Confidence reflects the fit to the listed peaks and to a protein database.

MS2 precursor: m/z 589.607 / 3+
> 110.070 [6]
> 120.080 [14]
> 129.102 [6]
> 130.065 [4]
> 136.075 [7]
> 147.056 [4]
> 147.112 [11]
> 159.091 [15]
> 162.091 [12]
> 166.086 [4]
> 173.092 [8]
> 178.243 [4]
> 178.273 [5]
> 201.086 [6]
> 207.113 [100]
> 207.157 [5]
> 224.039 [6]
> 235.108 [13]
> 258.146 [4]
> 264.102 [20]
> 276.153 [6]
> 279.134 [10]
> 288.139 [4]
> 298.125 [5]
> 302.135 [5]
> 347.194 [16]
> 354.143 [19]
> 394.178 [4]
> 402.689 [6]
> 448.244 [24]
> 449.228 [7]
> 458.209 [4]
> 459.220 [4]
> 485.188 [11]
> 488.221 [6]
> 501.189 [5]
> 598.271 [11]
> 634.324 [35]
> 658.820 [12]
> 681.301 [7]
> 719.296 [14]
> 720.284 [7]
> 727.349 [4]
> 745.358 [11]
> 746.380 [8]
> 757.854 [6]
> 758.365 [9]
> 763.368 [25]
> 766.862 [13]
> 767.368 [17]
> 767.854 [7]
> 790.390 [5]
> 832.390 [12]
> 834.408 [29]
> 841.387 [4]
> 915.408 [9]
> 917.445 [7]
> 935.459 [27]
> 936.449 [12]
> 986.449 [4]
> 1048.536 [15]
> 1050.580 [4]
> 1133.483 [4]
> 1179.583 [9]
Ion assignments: 147.112 (y_1), 276.153 (y_2), 347.194 (y_3), 448.244 (y_4), 634.324 (y_5), 763.368 (y_6), 834.408 (y_7), 935.459 (y_8), 1048.536 (y_9), 1179.583 (y_10), 658.820 (y_11 2+), 766.862 (y_13 2+), 235.108 (b_2), 719.296 (b_6), 1133.483 (b_10), 129.102 (y_1-H2O), 258.146 (y_2-H2O), 745.358 (y_6-H2O), 917.445 (y_8-H2O), 459.220 (y_8-H2O 2+), 757.854 (y_13-H2O 2+), 915.408 (b_8-H2O), 458.209 (b_8-H2O 2+), 986.449 (b_9-H2O), 207.113 (a_2), 173.092 (internal-TA), 302.135 (internal-TAE), 354.143 (internal-TDH), 485.188 (internal-TDHM), 110.070 (imm(H)), 120.080 (imm(F)), 159.091 (imm(W)), 767.368 (y_13 2+ isotope)
Best match: SFTDHMLTAEWTAEK - secure, 99%
PTMs: none
Formula: C78H115N19O26S
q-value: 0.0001

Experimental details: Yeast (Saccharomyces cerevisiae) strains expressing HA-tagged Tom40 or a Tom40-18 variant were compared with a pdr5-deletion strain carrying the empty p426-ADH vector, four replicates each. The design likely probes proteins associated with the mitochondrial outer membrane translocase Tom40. The sample: organism: Saccharomyces cerevisiae. Proteins were proteolysed with trypsin. These are HCD spectra.